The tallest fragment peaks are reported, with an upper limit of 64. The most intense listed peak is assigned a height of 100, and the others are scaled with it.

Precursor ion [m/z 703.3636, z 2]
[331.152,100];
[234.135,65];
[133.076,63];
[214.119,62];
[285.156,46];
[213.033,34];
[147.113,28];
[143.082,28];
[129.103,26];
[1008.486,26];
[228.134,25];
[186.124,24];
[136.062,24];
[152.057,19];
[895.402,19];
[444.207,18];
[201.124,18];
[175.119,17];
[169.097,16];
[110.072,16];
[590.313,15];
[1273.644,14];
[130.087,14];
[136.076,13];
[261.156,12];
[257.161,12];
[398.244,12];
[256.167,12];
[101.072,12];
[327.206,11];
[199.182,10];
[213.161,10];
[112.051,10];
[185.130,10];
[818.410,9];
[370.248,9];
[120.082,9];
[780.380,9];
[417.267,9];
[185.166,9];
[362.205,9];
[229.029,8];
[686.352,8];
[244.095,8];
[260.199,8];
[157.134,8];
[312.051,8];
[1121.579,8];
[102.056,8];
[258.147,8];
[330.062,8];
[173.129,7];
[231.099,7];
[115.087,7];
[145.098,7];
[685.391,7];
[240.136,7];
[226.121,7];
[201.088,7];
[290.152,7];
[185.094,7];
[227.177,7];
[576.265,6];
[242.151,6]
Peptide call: AAAAIIDSTTETNK
Confidence in the match: secure, 99%
Mods: none | Molecular formula: C58H100N16O24 | Precursor mass error: +2.1 ppm | Backbone bonds with an ion: 9 of 13 | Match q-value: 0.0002 | From protein: Cytochrome P450 (cyp-29a2, G5EC97) | Residues whose order the peaks leave open: S8-E11
Interpreted peaks:
[331.152,100] n/a;
[234.135,65] n/a;
[133.076,63] n/a;
[214.119,62] b3;
[285.156,46] b4;
[213.033,34] n/a;
[147.113,28] y1;
[143.082,28] b2;
[129.103,26] y1-H2O;
[1008.486,26] y9;
[228.134,25] n/a;
[186.124,24] a3;
[136.062,24] n/a;
[152.057,19] n/a;
[895.402,19] y8;
[444.207,18] n/a;
[201.124,18] n/a;
[175.119,17] n/a;
[169.097,16] n/a;
[110.072,16] n/a;
[590.313,15] n/a;
[1273.644,14] n/a;
[130.087,14] y1-NH3;
[136.076,13] n/a;
[261.156,12] y2;
[257.161,12] a4;
[398.244,12] b5;
[256.167,12] internal AAI;
[101.072,12] n/a;
[327.206,11] internal AAAI;
[199.182,10] n/a;
[213.161,10] n/a;
[112.051,10] n/a;
[185.130,10] n/a;
[818.410,9] n/a;
[370.248,9] a5;
[120.082,9] n/a;
[780.380,9] y7;
[417.267,9] n/a;
[185.166,9] n/a;
[362.205,9] y3;
[229.029,8] n/a;
[686.352,8] n/a;
[244.095,8] n/a;
[260.199,8] n/a;
[157.134,8] n/a;
[312.051,8] n/a;
[1121.579,8] y10;
[102.056,8] E immonium;
[258.147,8] n/a;
[330.062,8] n/a;
[173.129,7] n/a;
[231.099,7] n/a;
[115.087,7] a2;
[145.098,7] n/a;
[685.391,7] n/a;
[240.136,7] n/a;
[226.121,7] n/a;
[201.088,7] n/a;
[290.152,7] n/a;
[185.094,7] n/a;
[227.177,7] n/a;
[576.265,6] n/a;
[242.151,6] n/a

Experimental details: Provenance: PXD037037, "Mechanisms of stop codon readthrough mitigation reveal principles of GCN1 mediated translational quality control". Species in the dataset: Caenorhabditis elegans and Homo sapiens. Enzymatic digestion was performed using trypsin. Run on Q Exactive HF, fragmented with HCD.